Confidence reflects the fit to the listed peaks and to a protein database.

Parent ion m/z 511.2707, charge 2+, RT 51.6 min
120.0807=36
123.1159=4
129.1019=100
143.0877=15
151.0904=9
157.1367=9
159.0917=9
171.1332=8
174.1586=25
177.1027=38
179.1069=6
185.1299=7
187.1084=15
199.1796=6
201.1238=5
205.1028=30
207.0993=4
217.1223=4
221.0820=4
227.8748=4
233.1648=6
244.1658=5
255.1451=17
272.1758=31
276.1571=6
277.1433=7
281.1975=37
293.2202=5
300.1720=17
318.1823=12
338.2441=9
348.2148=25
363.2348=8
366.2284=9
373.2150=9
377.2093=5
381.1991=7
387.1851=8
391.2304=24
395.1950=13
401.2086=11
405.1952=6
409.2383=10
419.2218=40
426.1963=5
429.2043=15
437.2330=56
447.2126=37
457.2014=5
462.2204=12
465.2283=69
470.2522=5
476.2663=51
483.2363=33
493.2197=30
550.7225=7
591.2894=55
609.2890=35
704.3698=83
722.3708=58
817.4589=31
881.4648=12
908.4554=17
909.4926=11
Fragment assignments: {"120.0807": "immonium F", "129.1019": "y1-H2O", "159.0917": "immonium W", "272.1758": "a2", "276.1571": "y2", "300.1720": "b2", "318.1823": "int(LFG)", "387.1851": "y3-H2O", "405.1952": "y3", "462.2204": "y4", "609.2890": "y5", "704.3698": "y6-H2O", "722.3708": "y6", "908.4554": "y7"}
Ranking:
1) LWLFGEEK (0.99)
Intensity explained: 33%; Bonds covered: 6 of 7; Measured neutral mass: 1020.527 Da

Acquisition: Protein cleavage by trypsin.